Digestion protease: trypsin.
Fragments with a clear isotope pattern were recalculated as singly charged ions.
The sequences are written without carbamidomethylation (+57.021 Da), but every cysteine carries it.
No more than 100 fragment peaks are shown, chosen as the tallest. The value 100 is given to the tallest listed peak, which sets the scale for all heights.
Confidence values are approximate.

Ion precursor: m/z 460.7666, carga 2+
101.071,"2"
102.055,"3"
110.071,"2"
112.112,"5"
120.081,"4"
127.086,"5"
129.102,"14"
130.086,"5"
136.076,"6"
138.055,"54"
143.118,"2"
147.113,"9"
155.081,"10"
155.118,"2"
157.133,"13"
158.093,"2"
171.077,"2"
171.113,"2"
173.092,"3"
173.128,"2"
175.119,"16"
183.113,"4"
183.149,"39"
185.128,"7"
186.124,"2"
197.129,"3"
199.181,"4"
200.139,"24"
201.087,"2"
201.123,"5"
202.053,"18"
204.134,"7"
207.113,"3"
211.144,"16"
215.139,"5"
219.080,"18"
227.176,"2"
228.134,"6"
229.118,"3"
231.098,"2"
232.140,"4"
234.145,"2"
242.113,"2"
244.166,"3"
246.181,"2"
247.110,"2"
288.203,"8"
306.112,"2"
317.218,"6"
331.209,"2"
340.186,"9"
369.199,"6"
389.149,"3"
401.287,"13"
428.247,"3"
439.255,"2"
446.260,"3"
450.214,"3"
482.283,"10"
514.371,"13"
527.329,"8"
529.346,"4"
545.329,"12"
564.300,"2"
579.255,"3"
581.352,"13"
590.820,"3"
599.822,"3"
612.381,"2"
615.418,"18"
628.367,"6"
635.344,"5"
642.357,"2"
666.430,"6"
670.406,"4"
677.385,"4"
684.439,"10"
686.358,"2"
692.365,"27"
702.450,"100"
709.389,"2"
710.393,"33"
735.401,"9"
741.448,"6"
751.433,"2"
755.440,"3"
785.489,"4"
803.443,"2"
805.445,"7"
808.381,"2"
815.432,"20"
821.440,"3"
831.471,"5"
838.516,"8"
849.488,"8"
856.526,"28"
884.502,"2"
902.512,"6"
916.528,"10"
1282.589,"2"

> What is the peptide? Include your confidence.
1. AM[Oxidation]STILLR | 0.99

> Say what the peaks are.
155.081: b2-CH4SO
158.093: y1-NH3
175.119: y1
219.080: b2
242.113: b3-CH4SO
288.203: y2
306.112: b3
389.149: b4-H2O
401.287: y3
514.371: y4
615.418: y5
684.439: y6-H2O
702.450: y6
785.489: y7-CH4SO
831.471: y7-H2O
849.488: y7

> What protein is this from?
Importin-5-like (LOC104250155, A0A1U7YSX4, Nicotiana sylvestris), residues 70 to 77 (not unique: other genes encoding it, 2).

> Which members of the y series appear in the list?
y1, y2, y3, y4, y5, y6 and y7.

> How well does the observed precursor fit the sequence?
Error +2.8 ppm vs. calculated m/z 460.7653.

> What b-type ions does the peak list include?
b2 and b3.